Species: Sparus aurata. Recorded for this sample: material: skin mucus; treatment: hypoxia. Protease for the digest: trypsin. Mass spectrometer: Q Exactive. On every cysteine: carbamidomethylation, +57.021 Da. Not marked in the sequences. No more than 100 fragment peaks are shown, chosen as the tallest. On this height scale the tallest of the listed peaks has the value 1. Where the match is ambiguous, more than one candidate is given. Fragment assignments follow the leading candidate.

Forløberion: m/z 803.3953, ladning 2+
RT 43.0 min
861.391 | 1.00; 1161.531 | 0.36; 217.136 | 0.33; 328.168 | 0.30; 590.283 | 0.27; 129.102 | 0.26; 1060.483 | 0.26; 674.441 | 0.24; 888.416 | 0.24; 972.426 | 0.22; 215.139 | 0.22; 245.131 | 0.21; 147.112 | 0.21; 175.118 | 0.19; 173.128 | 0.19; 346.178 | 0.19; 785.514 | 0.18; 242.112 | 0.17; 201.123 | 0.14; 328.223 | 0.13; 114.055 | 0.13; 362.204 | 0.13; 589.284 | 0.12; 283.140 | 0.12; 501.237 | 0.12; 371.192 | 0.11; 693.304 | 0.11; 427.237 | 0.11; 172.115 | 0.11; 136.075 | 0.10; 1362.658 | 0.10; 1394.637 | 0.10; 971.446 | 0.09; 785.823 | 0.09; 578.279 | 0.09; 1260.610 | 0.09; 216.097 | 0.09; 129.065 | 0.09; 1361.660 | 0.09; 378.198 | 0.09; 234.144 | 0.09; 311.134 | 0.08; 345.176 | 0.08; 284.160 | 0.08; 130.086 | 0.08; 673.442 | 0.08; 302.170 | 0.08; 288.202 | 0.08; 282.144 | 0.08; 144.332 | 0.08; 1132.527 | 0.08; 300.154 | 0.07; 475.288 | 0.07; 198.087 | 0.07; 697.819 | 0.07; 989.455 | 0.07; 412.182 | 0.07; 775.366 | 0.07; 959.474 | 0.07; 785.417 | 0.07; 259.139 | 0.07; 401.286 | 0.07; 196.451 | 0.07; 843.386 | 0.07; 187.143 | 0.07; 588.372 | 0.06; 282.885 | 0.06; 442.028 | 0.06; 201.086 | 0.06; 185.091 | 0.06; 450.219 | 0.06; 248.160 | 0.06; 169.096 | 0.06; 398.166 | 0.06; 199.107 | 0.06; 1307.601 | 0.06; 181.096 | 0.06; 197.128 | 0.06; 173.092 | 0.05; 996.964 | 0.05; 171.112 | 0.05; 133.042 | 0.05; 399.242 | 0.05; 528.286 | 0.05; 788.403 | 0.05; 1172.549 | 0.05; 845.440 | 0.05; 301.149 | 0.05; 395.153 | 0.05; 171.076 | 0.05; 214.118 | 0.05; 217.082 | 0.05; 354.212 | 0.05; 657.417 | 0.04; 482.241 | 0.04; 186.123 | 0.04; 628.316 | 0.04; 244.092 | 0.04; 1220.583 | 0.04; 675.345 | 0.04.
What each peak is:
* 129.102 = y1-H2O
* 130.086 = y1-NH3
* 147.112 = y1
* 217.136 = a2
* 234.144 = y2
* 245.131 = b2
* 283.140 = internal-TAQ-H2O
* 284.160 = internal-TVT-H2O
* 301.149 = internal-TAQ
* 302.170 = internal-TVT
* 328.168 = b3-H2O
* 345.176 = y3-H2O
* 346.178 = b3
* 412.182 = internal-QPAD
* 427.237 = b4-H2O
* 450.219 = y4
* 528.286 = b5-H2O
* 578.279 = y5
* 693.304 = y6
* 843.386 = y8-H2O
* 861.391 = y8
* 971.446 = y9-H2O
* 972.426 = y9-NH3
* 989.455 = y9
* 1060.483 = y10
* 1161.531 = y11
* 1260.610 = y12
* 1361.660 = y13
* 1362.658 = y13 iso1
First choice: MLTVTAQPADQSESK - very high
Mods: none
Mass error: +2.8 ppm
Cleavages seen: 11 of 14
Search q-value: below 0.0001
Taxon: Sparus aurata
Measured neutral mass: 1604.776 Da
Order not shown by the fragments: M1-L2, P8-A9, S12-E13